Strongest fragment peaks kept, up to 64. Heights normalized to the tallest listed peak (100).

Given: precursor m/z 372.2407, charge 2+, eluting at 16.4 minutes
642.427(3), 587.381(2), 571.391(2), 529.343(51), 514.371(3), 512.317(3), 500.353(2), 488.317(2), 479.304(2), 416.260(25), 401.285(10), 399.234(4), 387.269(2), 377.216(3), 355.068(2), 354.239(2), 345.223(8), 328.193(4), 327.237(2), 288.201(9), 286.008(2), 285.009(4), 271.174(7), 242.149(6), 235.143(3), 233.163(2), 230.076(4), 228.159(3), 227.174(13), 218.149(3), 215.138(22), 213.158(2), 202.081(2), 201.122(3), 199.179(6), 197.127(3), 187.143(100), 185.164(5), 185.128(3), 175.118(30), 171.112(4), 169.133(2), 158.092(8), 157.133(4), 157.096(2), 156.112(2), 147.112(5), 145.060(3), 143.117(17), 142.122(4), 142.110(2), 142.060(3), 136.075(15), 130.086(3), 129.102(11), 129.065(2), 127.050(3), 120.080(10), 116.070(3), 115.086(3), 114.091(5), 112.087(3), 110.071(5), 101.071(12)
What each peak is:
175.118  y1
288.201  y2
345.223  y3
416.260  y4
529.343  y5
642.427  y6
215.138  b2
158.092  y1-NH3
271.174  y2-NH3
328.193  y3-NH3
399.234  y4-NH3
512.317  y5-NH3
197.127  b2-H2O
187.143  a2
101.071  int. AG-CO
129.065  int. AG
143.117  int. GL-CO
157.133  int. LA-CO
171.112  int. GL
185.128  int. LA
199.179  int. LL-CO
227.174  int. LL
242.149  int. LAG
112.087  R-NH3 immonium
Putative peptide: TLLAGLR, 0.95
Calculated mass: 742.4701 Da
Mass error: -4.4 ppm
Intensity explained: 70%
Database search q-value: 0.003
Order not fixed by the main ion series: none

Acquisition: Digested with trypsin. Spectra were recorded on Q Exactive HF using HCD fragmentation.